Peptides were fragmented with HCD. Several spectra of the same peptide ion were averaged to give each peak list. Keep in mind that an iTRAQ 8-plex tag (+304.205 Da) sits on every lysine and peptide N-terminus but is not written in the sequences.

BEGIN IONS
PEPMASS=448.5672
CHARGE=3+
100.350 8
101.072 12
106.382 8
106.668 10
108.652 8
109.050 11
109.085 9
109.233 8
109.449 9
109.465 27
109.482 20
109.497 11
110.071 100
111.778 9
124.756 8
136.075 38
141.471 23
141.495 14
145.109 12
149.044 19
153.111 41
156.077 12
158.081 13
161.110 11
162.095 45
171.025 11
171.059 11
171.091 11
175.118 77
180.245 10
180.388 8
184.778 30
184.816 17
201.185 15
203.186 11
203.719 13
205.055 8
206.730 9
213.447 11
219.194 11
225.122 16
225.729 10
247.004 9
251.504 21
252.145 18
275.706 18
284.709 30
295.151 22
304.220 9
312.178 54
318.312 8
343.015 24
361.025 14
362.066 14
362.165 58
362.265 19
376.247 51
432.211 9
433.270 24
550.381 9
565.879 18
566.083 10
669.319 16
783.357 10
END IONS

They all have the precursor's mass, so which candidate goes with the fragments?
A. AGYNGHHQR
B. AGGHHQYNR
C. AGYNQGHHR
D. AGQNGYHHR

The answer is D. Ion types: b and y; matched: 3 for A, 3 for B, 5 for C and 7 for D.

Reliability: confident, 99%
Fragment assignments: 175.118 [y1]; 312.178 [y2]; 225.122 [y3++]; 669.319 [y5]; 783.357 [y6]; 376.247 [b1]; 433.270 [b2]; 295.151 [y2-NH3]; 432.211 [y3-NH3]; 101.072 [Q immonium]; 110.071 [H immonium]; 136.075 [Y immonium]